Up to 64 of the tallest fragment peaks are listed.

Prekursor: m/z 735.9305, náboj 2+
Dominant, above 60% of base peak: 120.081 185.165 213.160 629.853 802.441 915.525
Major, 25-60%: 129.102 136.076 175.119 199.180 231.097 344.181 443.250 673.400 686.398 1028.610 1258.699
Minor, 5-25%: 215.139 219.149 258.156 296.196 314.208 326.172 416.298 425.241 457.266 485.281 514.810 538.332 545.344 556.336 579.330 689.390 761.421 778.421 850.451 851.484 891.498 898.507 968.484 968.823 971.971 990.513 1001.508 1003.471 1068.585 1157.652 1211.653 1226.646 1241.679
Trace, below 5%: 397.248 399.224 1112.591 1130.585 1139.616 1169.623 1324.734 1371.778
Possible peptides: {"VLTELLEQERLK": 0.99}
Mods: none
Formula: C65H115N17O21
Precursor error: +0.7 ppm
Explained intensity: 69%
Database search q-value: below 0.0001
Source protein: Treacle protein (Tcof1, O08784)
Position in protein: 1162-1173
Measured neutral mass: 1469.846 Da
Residues whose order the peaks leave open: L11-K12
Labelled peaks:
y1-H2O: 129.10
a2: 185.17
b2: 213.16
internal LT: 215.14
internal TE: 231.10
b3-H2O: 296.20
b3: 314.21
internal LTE-H2O: 326.17
internal LTE: 344.18
y3: 416.30
b4-H2O: 425.24
b4: 443.25
internal LTEL: 457.27
y8++: 514.81
y4: 545.34
b5: 556.34
y9++: 579.33
y10++: 629.85
y5: 673.40
y11++: 686.40
y6: 802.44
y7-NH3: 898.51
y7: 915.53
y8: 1028.61
y9: 1157.65
b10: 1211.65
y10-NH3: 1241.68
y10: 1258.70
y11: 1371.78

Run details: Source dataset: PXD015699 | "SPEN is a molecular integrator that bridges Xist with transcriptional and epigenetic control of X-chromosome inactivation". In terms of species, the sample is from Mus musculus. Conditions of this sample: material: nuclear extract; extract: GFP-trap immunoprecipitate. Proteins were subjected to digestion with trypsin. How were the spectra acquired? On Q Exactive HF-X, using HCD.